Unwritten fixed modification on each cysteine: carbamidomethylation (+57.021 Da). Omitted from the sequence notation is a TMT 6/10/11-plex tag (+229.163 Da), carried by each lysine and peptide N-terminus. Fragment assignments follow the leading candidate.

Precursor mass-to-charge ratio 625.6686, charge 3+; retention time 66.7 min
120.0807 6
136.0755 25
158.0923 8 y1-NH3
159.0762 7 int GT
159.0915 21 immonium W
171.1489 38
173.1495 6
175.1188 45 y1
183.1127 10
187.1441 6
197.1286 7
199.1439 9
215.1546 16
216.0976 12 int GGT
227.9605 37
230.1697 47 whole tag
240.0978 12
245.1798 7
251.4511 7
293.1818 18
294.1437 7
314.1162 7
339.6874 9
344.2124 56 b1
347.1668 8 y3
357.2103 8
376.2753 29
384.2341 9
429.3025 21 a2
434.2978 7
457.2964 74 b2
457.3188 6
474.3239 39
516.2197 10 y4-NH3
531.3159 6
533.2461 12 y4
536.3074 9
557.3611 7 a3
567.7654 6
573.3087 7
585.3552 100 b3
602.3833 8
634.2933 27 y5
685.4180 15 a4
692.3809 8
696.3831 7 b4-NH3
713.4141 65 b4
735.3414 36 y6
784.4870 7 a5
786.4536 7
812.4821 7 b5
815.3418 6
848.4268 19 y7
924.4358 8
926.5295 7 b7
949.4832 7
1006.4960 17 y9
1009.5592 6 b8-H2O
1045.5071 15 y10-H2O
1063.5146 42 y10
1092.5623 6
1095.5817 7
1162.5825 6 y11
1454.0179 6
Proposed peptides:
1. NIQQVGGTLTTWGDR - firm, 99%
Modified residues: only the fixed ones
Precursor error: -0.5 ppm
Backbone bonds with an ion: 13 of 14
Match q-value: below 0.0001
Precursor neutral mass: 1873.984 Da

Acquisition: Organism(s): Drosophila melanogaster. Sample details: material: embryos; time: 18-24 h after egg laying; extract: anti-HA immunoprecipitation; mixed conditions: BRWD3-HA IP and Oregon-R control IP, 3 replicates each. The proteins underwent trypsin digestion. For these measurements the instrument was Orbitrap Fusion and fragmentation was done by HCD.